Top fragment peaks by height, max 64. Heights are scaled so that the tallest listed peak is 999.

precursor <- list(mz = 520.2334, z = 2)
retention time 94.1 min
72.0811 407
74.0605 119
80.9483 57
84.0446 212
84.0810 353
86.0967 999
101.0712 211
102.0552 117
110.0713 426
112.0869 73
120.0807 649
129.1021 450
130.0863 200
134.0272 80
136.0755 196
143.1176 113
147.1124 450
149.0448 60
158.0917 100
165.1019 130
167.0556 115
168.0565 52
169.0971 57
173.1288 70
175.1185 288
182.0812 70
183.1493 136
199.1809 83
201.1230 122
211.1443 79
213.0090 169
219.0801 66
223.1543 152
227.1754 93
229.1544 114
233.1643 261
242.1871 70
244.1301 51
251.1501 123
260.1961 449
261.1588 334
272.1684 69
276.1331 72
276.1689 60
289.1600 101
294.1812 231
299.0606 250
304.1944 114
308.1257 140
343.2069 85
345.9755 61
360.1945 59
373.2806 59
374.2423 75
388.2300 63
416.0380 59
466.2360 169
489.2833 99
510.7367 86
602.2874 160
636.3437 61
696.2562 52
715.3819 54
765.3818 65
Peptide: QNC[+58.0055]FTVNR [secure, 99%]
Modified residues: carboxymethylation on C3
Calculated monoisotopic mass: 1038.4553 Da
Precursor error: -2.9 ppm
Matched intensity: 22%
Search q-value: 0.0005
Marked peaks:
* 175.12 = y1
* 289.16 = y2
* 388.23 = y3
* 489.28 = y4
* 636.34 = y5
* 158.09 = y1-NH3
* 101.07 = a1
* 72.08 = V immonium
* 74.06 = T immonium
* 84.04 = Q-NH3 immonium
* 112.09 = R-NH3 immonium
* 120.08 = F immonium

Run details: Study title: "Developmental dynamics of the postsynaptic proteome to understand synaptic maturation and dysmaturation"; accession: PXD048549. The study covers Callithrix jacchus and Mus musculus. Recorded for this sample: health: normal; time: adult; extract: postsynaptic density fraction. Cleaved with trypsin. Mass spectrometer: Q Exactive HF-X. Fragmentation method: HCD.